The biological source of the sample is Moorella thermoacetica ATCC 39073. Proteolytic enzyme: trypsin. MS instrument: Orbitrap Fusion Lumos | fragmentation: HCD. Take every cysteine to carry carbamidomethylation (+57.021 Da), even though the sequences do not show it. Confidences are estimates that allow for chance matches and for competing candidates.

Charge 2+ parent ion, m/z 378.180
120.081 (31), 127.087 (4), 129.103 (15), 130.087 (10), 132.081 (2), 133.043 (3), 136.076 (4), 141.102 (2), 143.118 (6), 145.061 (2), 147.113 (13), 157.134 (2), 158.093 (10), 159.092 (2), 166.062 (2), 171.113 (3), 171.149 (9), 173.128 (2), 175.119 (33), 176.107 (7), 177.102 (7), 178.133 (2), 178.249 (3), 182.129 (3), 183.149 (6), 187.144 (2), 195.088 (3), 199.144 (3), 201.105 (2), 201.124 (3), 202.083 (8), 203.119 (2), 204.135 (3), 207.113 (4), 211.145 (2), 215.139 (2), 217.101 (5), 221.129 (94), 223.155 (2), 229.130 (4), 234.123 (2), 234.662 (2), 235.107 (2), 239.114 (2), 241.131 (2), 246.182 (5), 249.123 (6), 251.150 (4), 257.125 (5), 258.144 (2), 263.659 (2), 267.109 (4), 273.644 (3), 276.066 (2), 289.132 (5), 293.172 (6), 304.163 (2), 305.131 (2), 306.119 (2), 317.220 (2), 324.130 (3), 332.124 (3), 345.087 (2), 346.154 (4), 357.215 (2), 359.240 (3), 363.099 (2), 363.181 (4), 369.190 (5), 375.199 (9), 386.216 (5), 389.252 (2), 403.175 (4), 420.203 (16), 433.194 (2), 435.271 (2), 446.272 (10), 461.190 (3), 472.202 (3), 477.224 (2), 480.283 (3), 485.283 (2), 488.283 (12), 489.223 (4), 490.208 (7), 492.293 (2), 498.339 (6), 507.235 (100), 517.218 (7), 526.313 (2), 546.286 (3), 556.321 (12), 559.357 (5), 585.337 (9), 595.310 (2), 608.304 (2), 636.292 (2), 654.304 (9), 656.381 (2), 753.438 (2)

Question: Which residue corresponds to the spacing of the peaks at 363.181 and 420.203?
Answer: Here the gap is 57.022, a match for glycine (G) with its residue mass of 57.021.

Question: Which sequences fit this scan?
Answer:
1. TFSGGMR	99%

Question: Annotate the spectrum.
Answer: 175.12 [y1+], 363.18 [y3+], 420.20 [y4+], 507.24 [y5+], 654.30 [y6+], 249.12 [b2+], 158.09 [y1-NH3+], 289.13 [y2-NH3+], 346.15 [y3-NH3+], 403.18 [y4-NH3+], 489.22 [y5-H2O+], 490.21 [y5-NH3+], 636.29 [y6-H2O+], 221.13 [a2+], 145.06 [internal-SG], 202.08 [internal-SGG], 207.11 [internal-FS-CO], 235.11 [internal-FS], 120.08 [immonium F]